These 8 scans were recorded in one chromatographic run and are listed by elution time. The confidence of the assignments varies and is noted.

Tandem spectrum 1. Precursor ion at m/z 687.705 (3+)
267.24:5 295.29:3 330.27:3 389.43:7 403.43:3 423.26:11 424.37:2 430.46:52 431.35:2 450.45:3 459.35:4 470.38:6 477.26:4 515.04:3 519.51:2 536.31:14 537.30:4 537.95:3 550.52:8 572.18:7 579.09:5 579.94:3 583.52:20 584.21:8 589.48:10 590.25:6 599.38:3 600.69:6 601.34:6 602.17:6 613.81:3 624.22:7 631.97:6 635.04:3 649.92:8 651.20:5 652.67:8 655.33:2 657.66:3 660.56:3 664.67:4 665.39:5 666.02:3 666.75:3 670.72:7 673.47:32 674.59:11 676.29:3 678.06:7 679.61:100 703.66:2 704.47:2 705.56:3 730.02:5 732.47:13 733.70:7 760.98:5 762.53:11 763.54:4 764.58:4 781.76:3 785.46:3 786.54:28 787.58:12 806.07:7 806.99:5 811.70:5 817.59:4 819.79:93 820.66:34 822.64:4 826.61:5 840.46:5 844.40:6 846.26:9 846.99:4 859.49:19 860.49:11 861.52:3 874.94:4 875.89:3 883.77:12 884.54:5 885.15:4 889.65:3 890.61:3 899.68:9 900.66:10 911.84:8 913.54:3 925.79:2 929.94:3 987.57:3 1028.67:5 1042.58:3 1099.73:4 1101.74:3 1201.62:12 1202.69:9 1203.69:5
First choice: FFQPVLKPMLPPDAFQGK as its M+1 isotope (prob. 0.30)
Annotated peaks: y15 2+ = 819.79, y8 2+ = 430.46, y8 = 859.49, b6 = 732.47, b10 = 1201.62, y16 2+ = 883.77, y7 or y14-NH3 2+ = 762.53, b3 = 423.26, y16 3+ = 589.48, b10 isotope = 1202.69, b11 2+ = 649.92, a2 = 267.24, y6 = 665.39, b2 = 295.29, b3 isotope = 424.37

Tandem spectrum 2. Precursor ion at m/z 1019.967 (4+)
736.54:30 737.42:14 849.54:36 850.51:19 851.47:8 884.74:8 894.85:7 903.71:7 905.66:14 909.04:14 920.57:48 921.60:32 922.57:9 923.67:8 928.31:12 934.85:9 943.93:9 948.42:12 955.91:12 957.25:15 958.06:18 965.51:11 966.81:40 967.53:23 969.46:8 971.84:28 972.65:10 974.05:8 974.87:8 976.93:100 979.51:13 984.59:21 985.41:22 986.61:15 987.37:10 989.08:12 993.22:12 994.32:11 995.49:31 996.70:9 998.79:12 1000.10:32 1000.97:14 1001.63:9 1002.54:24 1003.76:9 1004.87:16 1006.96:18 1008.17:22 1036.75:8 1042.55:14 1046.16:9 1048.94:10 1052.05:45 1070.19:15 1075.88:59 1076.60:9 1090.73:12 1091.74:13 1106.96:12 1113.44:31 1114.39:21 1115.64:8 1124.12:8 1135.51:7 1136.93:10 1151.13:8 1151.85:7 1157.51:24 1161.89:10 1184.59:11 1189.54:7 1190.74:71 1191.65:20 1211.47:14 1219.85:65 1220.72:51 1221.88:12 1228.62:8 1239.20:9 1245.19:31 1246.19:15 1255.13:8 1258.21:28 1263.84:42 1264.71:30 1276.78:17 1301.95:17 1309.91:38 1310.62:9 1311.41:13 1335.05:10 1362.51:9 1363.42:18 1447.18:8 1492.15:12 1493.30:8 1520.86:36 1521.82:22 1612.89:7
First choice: unknown

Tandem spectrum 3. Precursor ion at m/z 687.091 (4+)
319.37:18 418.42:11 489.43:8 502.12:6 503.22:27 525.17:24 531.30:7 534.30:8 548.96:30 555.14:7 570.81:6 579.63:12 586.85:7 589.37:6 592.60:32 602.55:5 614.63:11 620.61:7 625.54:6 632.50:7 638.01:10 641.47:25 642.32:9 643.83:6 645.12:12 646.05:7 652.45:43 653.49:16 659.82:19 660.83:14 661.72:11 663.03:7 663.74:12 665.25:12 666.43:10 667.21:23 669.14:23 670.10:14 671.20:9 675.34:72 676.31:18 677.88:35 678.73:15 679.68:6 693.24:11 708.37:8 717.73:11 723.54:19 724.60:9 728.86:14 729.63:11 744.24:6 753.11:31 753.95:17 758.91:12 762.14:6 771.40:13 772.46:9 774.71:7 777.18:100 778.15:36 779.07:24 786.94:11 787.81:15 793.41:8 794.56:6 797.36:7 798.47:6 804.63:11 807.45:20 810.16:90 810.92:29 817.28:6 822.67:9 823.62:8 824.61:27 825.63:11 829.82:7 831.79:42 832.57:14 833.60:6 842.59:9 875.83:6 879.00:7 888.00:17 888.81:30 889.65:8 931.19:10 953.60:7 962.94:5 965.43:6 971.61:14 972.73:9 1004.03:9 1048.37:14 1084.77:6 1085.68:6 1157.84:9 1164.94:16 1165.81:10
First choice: MTHHHPTGYLGSLASALFTAYAVN(deam)GK (prob. 0.85)
Annotated peaks: b22 3+ or y16-H2O 2+ = 777.18, b23 3+ = 810.16, b19 3+ = 675.34, y6 = 652.45, b16 2+ = 831.79, b17 3+ = 592.60, y8 = 824.61, y7 = 723.54, y3 = 319.37, b17 2+ = 888.00, b22 2+ = 1164.94, y6 isotope = 653.49, y9 = 971.61, y8 isotope = 825.63, y4 = 418.42, y7 isotope = 724.60, b7 or y17 2+ = 842.59, y9 isotope = 972.73, y5 = 489.43, y9-H2O = 953.60, y10 = 1084.77

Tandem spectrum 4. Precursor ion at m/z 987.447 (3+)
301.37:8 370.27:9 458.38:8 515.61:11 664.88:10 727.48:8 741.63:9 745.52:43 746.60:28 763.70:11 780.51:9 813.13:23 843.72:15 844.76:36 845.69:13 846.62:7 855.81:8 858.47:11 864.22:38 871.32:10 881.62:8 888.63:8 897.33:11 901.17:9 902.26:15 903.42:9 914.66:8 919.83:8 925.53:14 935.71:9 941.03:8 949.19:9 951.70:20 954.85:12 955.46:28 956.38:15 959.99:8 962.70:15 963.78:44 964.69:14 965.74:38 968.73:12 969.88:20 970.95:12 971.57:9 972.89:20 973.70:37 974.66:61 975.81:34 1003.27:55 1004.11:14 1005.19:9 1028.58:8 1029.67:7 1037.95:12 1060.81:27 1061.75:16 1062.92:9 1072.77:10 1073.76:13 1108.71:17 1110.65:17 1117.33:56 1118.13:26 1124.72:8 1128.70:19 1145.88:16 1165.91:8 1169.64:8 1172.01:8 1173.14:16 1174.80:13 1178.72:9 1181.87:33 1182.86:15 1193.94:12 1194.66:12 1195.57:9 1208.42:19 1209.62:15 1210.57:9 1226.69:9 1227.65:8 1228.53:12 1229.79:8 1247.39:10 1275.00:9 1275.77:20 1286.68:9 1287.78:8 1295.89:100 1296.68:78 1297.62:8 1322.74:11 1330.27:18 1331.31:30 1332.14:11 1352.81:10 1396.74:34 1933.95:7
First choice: APSNPMELDGFDLEDALDDRN(deam)DLDGPK (prob. 0.65); alternatively APSNPMELDGFDLEDALDDRNDLDGPK as its M+1 isotope (prob. 0.15)
A deamidated peptide is hard to tell from a heavier isotope of the unmodified one.
Annotated peaks (top candidate): y23 2+ = 1295.89, y17 2+ = 974.66, y20 2+ = 1117.33, y18 2+ = 1003.27, y26 3+ = 963.78, y20 3+ = 745.52, b18 2+ = 965.74, y25 2+ = 1396.74, y21 2+ = 1181.87, b9 = 955.46, b9 isotope = 956.38, b4 = 370.27, y3 = 301.37, y8 2+ = 458.38, b7 = 727.48

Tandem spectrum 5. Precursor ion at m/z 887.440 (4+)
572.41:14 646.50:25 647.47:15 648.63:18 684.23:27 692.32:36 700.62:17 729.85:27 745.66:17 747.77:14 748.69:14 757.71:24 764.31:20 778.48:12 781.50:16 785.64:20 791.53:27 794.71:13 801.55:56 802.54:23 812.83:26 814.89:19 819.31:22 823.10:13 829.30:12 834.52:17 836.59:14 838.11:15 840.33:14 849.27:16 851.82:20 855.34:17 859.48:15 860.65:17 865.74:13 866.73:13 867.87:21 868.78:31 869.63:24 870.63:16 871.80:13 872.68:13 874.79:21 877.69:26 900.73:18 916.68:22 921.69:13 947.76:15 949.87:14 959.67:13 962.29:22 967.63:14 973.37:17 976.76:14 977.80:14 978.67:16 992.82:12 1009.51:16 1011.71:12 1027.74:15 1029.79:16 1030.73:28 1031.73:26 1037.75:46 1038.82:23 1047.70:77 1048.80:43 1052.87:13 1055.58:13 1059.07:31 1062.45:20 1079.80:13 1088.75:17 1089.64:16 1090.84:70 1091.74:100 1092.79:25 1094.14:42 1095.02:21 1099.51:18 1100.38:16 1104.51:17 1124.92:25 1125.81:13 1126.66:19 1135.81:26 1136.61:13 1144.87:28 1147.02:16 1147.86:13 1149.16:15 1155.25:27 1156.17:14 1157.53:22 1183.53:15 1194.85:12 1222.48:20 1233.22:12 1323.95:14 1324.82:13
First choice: HLNRPTLDDSSEEEHAIEITTQEVTQLFHR as its M+1 isotope (prob. 0.90); alternatively HLN(deam)RPTLDDSSEEEHAIEITTQEVTQLFHR (prob. 0.10)
A deamidated peptide is hard to tell from a heavier isotope of the unmodified one.
Annotated peaks (top candidate): y18 2+ = 1090.84, y6 = 801.55, b18 2+ = 1037.75, b19 2+ = 1094.14, b18 3+ = 692.32, y6 isotope = 802.54, b16 2+ = 916.68, y9 = 1157.53, y16 2+ = 962.29, b9 = 1062.45, y4 = 572.41

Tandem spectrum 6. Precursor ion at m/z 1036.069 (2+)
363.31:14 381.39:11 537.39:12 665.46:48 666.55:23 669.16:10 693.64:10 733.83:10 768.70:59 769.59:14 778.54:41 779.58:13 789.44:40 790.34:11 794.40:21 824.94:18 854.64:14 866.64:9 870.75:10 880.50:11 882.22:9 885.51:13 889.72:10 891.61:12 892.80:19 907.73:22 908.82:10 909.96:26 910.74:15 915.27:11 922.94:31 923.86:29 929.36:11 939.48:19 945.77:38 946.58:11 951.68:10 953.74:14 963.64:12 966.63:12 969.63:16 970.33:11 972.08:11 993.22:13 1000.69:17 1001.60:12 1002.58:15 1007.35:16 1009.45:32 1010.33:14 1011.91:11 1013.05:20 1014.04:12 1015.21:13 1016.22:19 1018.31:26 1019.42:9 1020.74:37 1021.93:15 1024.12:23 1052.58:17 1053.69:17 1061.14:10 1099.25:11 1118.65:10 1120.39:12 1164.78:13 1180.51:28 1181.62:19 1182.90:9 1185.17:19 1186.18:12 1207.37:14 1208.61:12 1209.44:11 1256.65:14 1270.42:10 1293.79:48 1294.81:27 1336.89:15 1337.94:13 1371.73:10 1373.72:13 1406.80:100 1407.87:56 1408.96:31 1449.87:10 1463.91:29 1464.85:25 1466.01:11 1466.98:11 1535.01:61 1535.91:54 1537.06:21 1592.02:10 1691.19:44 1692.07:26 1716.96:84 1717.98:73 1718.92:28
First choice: LLKPPGSDVLC(cam)ILGAGVQAY (prob. 0.99)
Annotated peaks: b13 = 1406.80, y17 = 1716.96, y17 isotope = 1717.98, b15 = 1535.01, b13 isotope = 1407.87, b15 isotope = 1535.91, y7 = 665.46, b12 = 1293.79, b17 = 1691.19, y8 = 778.54, b19 2+ = 945.77, b10 = 1020.74, y18 2+ = 922.94, b14 = 1463.91, b12 isotope = 1294.81, b17 isotope = 1692.07, b14 isotope = 1464.85, y7 isotope = 666.55, b9 = 907.73, b10 isotope = 1021.93, y3-H2O = 363.31, y8 isotope = 779.58, y11 = 1164.78, y9 = 891.61, y5 = 537.39, y3 = 381.39, b16 = 1592.02, b9 isotope = 908.82, b7 = 693.64

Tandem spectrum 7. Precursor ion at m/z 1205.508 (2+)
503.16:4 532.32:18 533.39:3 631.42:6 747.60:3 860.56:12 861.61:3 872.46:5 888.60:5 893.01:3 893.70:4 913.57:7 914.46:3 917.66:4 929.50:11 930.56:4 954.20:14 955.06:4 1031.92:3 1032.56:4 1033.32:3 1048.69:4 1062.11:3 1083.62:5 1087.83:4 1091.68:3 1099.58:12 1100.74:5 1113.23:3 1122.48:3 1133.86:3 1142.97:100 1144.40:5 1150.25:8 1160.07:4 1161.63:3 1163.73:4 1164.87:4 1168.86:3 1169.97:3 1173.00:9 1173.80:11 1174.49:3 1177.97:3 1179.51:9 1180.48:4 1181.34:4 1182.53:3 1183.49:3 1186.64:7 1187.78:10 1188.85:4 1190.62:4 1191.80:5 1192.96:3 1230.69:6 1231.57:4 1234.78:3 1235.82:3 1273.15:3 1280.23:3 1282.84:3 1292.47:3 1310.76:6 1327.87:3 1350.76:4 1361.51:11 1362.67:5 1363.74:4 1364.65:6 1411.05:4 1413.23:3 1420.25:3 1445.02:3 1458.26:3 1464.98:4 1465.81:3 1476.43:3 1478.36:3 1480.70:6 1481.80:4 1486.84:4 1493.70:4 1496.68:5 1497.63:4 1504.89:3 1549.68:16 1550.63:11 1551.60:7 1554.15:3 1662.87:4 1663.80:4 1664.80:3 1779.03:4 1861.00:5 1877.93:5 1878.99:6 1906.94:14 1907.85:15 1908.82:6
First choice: TGQTDPFLGMMMGLGGGM(ox)DFDSK as its M+1 isotope (prob. 0.90)
Annotated peaks: y15 = 1549.68, y18 isotope = 1907.85, y18 2+ = 954.20, y18 = 1906.94, y11 = 1099.58, b8 = 860.56, y15 isotope = 1550.63, y13 = 1361.51, y9 = 929.50, b11 = 1179.51, b12 = 1310.76, y12 = 1230.69, b14 = 1480.70, y11 isotope = 1100.74, y13 isotope = 1362.67, y8 = 872.46, y12 isotope = 1231.57, y16 = 1662.87, b14 isotope = 1481.80, b10 = 1048.69, b11 isotope = 1180.48, y16 isotope = 1663.80, y9 isotope = 930.56, b13-NH3 = 1350.76, b9 = 917.66, b8 isotope = 861.61, b11-H2O = 1161.63

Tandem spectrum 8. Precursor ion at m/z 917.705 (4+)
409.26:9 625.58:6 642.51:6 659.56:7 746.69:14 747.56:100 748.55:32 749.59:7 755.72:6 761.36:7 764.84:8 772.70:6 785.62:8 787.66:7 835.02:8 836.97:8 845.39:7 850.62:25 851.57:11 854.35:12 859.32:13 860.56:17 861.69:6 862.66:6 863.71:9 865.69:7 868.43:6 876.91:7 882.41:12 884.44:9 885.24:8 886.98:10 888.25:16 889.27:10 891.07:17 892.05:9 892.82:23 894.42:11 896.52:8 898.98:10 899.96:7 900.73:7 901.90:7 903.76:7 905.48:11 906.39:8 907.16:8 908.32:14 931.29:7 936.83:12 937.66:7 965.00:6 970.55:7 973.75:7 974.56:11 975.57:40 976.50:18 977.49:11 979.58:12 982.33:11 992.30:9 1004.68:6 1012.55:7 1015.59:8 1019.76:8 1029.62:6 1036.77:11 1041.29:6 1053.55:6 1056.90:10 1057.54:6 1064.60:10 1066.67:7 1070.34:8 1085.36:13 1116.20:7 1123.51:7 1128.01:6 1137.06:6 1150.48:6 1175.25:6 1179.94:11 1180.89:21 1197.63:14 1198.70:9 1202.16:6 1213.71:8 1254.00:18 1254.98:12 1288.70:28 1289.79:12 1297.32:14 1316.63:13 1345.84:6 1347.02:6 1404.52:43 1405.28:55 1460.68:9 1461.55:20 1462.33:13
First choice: KNNWPPLPSN(deam)FPVGPC(cam)FYQDFSVDIPVEFQK (prob. 0.25); alternatively KNNWPPLPSNFPVGPC(cam)FYQDFSVDIPVEFQK as its M+1 isotope (prob. 0.25); alternatively KNN(deam)WPPLPSNFPVGPC(cam)FYQDFSVDIPVEFQK (prob. 0.20); alternatively KN(deam)NWPPLPSNFPVGPC(cam)FYQDFSVDIPVEFQK (prob. 0.15)
A deamidated peptide is hard to tell from a heavier isotope of the unmodified one.
Annotated peaks (top candidate): y6 = 747.56, b24 2+ = 1404.52, y8 = 975.57, y6 isotope = 748.55, b22-H2O 2+ = 1288.70, b7 = 850.62, b20 2+ = 1180.89, b25 2+ = 1461.55, y8 isotope = 976.50, y7 = 860.56, b7 isotope = 851.57, y7 isotope = 861.69

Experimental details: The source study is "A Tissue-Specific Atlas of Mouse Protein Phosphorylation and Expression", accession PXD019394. Sample source (organism): Mus musculus. Sample conditions: run type: fraction series; material: brain; extract: whole proteome, in-gel tryptic digest; fraction: 9. For digestion, trypsin was used. Acquisition details: instrument LTQ Orbitrap, fragmentation CID. Fragment m/z values are accurate only to about 0.5.